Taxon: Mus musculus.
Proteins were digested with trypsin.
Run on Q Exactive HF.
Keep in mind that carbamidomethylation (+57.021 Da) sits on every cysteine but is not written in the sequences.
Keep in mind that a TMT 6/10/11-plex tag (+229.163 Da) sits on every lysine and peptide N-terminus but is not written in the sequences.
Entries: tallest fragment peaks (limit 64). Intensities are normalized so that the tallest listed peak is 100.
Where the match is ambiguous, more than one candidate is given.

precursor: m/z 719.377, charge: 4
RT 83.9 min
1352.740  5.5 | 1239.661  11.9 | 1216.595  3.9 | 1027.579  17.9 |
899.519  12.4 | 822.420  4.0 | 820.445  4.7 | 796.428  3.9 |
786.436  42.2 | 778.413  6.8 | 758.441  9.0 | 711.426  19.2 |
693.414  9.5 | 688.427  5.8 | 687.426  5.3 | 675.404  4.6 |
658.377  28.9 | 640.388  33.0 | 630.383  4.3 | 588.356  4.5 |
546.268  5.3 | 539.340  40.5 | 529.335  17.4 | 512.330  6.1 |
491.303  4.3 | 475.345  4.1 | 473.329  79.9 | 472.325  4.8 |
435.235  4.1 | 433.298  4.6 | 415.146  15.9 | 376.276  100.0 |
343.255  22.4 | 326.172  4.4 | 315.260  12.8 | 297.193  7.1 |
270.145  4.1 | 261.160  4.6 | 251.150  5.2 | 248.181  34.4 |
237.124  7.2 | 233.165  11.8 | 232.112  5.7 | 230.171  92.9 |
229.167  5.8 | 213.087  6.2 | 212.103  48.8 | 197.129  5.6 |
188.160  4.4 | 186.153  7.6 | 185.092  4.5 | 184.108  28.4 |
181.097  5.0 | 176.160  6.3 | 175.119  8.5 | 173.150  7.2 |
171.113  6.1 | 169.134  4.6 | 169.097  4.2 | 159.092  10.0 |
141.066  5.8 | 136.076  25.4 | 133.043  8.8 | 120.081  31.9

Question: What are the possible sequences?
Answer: IWEQIQPDLHTNAECVATYK, very strong

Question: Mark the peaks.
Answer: 133.04: Imm-C(cam), 136.08: Imm-Y, 159.09: Imm-W, 171.11: VA internal, 185.09: PD-CO internal, 213.09: PD internal, 230.17: cleaved tag, 251.15: LH internal, 315.26: a1, 326.17: PDL internal, 343.26: b1, 376.28: y1, 529.34: b2, 539.34: y2, 630.38: a3, 640.39: y3, 658.38: b3, 693.41: y4-H2O, 711.43: y4, 758.44: a4, 786.44: b4, 899.52: b5, 1027.58: b6, 1239.66: b8, 1352.74: b9

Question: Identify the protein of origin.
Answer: Aminoacyl tRNA synthase complex-interacting multifunctional protein 1 (Aimp1, P31230), residues 268 to 287.

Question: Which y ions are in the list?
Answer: y1, y2, y3 and y4.